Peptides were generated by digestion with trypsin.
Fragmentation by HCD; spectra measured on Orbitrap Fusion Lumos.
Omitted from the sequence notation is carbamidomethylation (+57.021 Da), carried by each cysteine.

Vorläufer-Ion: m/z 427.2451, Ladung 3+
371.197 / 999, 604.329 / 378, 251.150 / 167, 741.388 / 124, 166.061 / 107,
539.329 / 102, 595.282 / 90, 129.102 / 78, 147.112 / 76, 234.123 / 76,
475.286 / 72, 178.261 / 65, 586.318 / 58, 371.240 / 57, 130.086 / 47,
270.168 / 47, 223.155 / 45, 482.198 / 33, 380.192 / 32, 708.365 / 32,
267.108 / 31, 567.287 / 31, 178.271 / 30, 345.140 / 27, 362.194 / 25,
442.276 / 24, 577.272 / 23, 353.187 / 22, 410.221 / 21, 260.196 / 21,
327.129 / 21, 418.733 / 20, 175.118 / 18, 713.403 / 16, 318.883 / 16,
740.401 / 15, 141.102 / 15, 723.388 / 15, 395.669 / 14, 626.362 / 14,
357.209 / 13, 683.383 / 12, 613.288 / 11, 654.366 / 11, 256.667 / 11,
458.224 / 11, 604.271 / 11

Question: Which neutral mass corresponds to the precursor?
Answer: A neutral mass of 1278.713 Da follows from (m/z − 1.00728) × 3.

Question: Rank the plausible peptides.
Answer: RKPSAGGSPAPVR
How sure: 0.99

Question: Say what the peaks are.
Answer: y1 at 175.118, y3 at 371.240, y4 at 442.276, y5 at 539.329, y5^2+ at 270.168, y6 at 626.362, y7 at 683.383, y8 at 740.401, b7 at 654.366, b8-H2O at 723.388, b8-H2O^2+ at 362.194
Probably mixed in: IHETNLK (2+), giving y1 at 147.112, b2 at 251.150, y2 at 260.196, b3 at 380.192, y4 at 475.286, b5 at 595.282, y5 at 604.329, b6 at 708.365, y6 at 741.388